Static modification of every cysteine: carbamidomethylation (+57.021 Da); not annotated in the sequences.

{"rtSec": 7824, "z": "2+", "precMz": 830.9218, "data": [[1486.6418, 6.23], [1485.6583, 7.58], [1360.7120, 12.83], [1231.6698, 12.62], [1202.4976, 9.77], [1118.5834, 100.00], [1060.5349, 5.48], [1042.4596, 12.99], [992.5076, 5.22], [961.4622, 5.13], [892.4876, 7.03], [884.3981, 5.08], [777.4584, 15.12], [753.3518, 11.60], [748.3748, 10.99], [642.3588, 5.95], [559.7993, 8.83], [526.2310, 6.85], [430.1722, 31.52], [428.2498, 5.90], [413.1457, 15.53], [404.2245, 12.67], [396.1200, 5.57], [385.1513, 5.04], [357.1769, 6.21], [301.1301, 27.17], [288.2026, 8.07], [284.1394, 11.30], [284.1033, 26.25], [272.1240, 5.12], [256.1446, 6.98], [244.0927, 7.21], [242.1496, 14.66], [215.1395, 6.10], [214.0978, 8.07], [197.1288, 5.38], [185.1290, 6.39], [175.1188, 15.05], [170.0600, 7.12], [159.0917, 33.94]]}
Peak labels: 175.1188 = y1 | 777.4584 = y6 | 892.4876 = y7 | 1118.5834 = y9 | 559.7993 = y9^2 | 1231.6698 = y10 | 1360.7120 = y11 | 301.1301 = b2 | 430.1722 = b3 | 284.1033 = b2-NH3 | 413.1457 = b3-NH3 | 526.2310 = b4-NH3 | 197.1288 = int. TL-H2O | 215.1395 = int. TL | 242.1496 = int. LQ | 244.0927 = int. NE | 357.1769 = int. NEL | 159.0917 = imm W
Candidate: WNELPEDLQTLFR, probability 99%
Elemental formula: C76H113N19O23
Precursor mass error: +2.0 ppm
Share of listed intensity explained: 68%
Bonds covered: 6 of 12
Measured neutral mass: 1659.829 Da
Stretches of unproven order: W1-N2, P5-E6, L8-F12
Likely also present: AAAEAFALAGMPWCGTMSFDTAGR [z=3] - 404.2245 = y4 | 753.3518 = y7 | 884.3981 = y8 | 1042.4596 = y10 | 1202.4976 = y11

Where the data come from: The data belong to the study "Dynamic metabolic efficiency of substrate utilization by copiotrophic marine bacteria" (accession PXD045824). The study's record names Alteromonas macleodii and Ruegeria pomeroyi DSS-3. Conditions of this sample: strain: DSS-3; material: cells; medium: acetate. Digestion protease: trypsin. Measurements were performed with Orbitrap Fusion as the instrument.